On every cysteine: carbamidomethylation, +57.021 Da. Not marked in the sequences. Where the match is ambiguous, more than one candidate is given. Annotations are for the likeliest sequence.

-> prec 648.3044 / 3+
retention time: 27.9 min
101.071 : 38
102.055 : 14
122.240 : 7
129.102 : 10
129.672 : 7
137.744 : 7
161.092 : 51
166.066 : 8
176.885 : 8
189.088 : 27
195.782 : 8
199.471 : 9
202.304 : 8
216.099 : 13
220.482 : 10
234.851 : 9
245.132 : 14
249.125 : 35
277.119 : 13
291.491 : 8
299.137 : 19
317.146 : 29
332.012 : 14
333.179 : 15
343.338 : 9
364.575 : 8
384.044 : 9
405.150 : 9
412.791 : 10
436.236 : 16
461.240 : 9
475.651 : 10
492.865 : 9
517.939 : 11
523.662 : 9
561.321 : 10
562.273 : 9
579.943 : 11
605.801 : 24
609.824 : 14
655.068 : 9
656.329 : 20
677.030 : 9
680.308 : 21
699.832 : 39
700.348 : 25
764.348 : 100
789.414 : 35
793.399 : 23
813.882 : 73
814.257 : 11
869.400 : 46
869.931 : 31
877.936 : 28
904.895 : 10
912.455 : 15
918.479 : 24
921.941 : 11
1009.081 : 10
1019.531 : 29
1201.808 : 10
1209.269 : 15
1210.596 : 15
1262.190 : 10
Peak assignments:
436.236 y3
680.308 y5
793.399 y6
461.240 y7²⁺
562.273 y9²⁺
699.832 y12²⁺
764.348 y13²⁺
813.882 y14²⁺
189.088 b2
317.146 b3
869.400 y15-NH3²⁺
299.137 b3-H2O
161.092 a2
101.071 immonium Q
102.055 immonium E
Candidate peptides:
#1 TSQVESTSSDKIEDFNR	0.99
Calculated monoisotopic mass: 1941.8916 Da | Precursor mass error: -0.1 ppm | Intensity explained: 44% | Bond coverage: 9 of 16 | Source protein: Versican core protein (VCAN, P13611)

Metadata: Taxon: Homo sapiens. Fragmentation was done with HCD.